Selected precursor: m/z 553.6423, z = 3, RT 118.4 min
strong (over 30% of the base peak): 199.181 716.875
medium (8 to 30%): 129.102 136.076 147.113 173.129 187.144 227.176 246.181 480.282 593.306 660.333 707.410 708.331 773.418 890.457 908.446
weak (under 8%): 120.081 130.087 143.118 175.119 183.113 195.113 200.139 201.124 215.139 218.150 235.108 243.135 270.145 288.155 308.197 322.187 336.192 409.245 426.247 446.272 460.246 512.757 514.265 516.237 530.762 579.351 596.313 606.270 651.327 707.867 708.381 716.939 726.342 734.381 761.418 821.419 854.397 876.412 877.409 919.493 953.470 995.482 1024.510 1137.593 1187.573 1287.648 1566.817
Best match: LLIERDPDGAVAYVK - confident, 99%
PTMs: none; Molecular formula: C75H123N19O23; Intensity explained: 63%; Bond coverage: 10 of 14; Protein match: DNA polymerase delta catalytic subunit (PolD1, P54358); Position in protein: 839-853; Taxon: Drosophila melanogaster; Precursor neutral mass: 1657.905 Da; Order not shown by the fragments: E4-D6, P7-D8, G9-A10
Ion assignments: y13²⁺ = 716.875 | a2 = 199.181 | b2 = 227.176 | y12²⁺ = 660.333 | y14²⁺ = 773.418 | Y immonium = 136.076 | y1 = 147.113 | y1-H2O = 129.102 | y2 = 246.181 | y4 = 480.282 | y7 = 707.410 | y1-NH3 = 130.087 | IE-CO internal = 215.139 | y3 = 409.245 | IERD internal = 514.265 | y9 = 919.493 | y5 = 579.351 | AY internal = 235.108 | y13-H2O²⁺ = 707.867 | y12-H2O²⁺ = 651.327 | y9²⁺ = 460.246 | IE internal = 243.135

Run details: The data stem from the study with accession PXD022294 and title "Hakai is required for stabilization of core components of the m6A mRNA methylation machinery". Source organism: Drosophila melanogaster. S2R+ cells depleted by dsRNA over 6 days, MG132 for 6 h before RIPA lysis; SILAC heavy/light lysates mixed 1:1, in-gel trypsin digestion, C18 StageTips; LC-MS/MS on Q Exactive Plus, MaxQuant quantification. Proteins were subjected to digestion with trypsin. MS instrument: Q Exactive Plus | fragmentation: HCD.